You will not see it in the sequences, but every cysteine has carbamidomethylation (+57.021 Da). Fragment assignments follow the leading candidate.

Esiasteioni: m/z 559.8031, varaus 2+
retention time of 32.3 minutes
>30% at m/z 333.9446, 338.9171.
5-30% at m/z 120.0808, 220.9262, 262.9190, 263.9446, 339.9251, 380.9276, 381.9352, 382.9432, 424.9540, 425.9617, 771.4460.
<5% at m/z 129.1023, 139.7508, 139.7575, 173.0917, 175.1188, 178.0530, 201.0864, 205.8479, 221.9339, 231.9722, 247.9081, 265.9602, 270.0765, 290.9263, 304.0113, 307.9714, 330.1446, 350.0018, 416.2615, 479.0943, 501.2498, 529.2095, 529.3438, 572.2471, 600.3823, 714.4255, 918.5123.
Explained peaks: 175.1188 is y1 +R | 416.2615 is y3 +LQ | 529.3438 is y4 +L | 600.3823 is y5 +A | 714.4255 is y6 +N | 771.4460 is y7 +G | 918.5123 is y8 +F | 201.0864 is b2 +EA | 330.1446 is b3-H2O | 572.2471 is b6-H2O | 173.0917 is a2 | 120.0808 is imm(F)
Potential peptides:
* EAFGNALLQR, probability 90%
Chemical formula: C49H79N15O15; Share of listed intensity explained: 10%; Bonds covered: 7 of 9; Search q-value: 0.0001; Protein's organism: Homo sapiens; Measured neutral mass: 1117.592 Da; Stretches of unproven order: E1-A2, L8-Q9

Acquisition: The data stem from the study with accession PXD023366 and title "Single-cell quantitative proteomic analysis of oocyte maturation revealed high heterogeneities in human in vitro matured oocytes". Sample: Homo sapiens. For digestion, trypsin was used. Spectra were recorded on Q Exactive HF using HCD fragmentation.